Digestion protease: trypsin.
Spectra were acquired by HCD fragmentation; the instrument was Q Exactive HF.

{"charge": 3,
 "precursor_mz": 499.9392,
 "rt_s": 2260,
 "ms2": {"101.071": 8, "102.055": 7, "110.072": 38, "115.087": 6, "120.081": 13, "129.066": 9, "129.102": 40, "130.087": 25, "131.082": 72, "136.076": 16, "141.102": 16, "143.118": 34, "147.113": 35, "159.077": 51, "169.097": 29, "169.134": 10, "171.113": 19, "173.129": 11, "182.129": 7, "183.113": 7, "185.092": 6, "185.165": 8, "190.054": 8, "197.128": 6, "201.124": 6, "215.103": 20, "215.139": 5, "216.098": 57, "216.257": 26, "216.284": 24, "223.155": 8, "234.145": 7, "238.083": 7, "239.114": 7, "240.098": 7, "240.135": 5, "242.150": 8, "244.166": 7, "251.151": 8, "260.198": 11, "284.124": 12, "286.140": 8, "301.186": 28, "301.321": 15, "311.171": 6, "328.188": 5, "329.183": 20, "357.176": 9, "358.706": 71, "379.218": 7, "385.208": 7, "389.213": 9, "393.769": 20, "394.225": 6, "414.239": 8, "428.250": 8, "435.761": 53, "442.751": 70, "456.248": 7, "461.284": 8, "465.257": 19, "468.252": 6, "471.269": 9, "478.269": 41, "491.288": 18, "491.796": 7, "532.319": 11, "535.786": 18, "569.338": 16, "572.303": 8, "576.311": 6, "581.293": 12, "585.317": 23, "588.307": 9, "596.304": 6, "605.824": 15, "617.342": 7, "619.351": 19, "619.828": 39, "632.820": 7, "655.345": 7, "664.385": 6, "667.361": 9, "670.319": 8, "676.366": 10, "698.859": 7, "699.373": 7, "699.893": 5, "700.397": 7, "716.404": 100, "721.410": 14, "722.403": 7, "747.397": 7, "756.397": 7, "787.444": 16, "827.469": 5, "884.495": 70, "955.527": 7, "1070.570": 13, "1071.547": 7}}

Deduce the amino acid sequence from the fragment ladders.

The precursor m/z of 499.9392 at charge 3+ translates to a neutral mass of 1496.796 Da.

y series, C-terminal residue first, counted from water plus a proton (19.018):
y1 147.113: +128.095 = K
y 461.284: +314.171 = a gap (could be K + W, in either order)
y 532.319: +71.035 = A
y 619.351: +87.032 = S
y 716.404: +97.053 = P
y 787.444: +71.040 = A
y 884.495: +97.051 = P
y 955.527: +71.032 = A
From the final y ion to the whole peptide (MH+): 542.28 = residues not identified by this step

b series, read from the N-terminus, starting from a proton (1.007):
b2 159.077: +158.070 = a gap (could be A + S, or G + T, in either order)
b3 216.098: +57.021 = G
b4 329.183: +113.085 = L/I
b5 428.250: +99.067 = V

Joining the ladders at b 428.250 and y 955.527: 115.03 = D

These singly charged ions give only part of the sequence: [gap 158.070]GLVDAPAPSA[gap 314.171]K. I and L are not distinguished.

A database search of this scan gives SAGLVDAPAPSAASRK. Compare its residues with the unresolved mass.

The gap of 158.070 is SA, calculated 158.069.
The gap of 314.171 is ASR, calculated 314.170.
The whole peptide comes to 1496.795 Da, against 1496.796 measured.

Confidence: 0.99
Fragment annotation: 147.11 is y1; 461.28 is y4; 532.32 is y5; 619.35 is y6; 716.40 is y7; 358.71 is y7²⁺; 787.44 is y8; 394.23 is y8²⁺; 884.50 is y9; 442.75 is y9²⁺; 955.53 is y10; 478.27 is y10²⁺; 535.79 is y11²⁺; 585.32 is y12²⁺; 159.08 is b2; 216.10 is b3; 329.18 is b4; 428.25 is b5; 129.10 is y1-H2O; 130.09 is y1-NH3; 699.37 is y7-NH3; 576.31 is y12-H2O²⁺; 311.17 is b4-H2O; 596.30 is b7-H2O; 131.08 is a2; 301.19 is a4; 101.07 is internal AG-CO; 129.07 is internal AG; 141.10 is internal AP-CO; 143.12 is internal GL-CO; 169.10 is internal AP; 171.11 is internal GL; 185.09 is internal PS; 215.10 is internal VD; 240.14 is internal APA; 242.15 is internal AGL; 284.12 is internal DAP; 286.14 is internal VDA; 328.19 is internal LVD; 385.21 is internal GLVD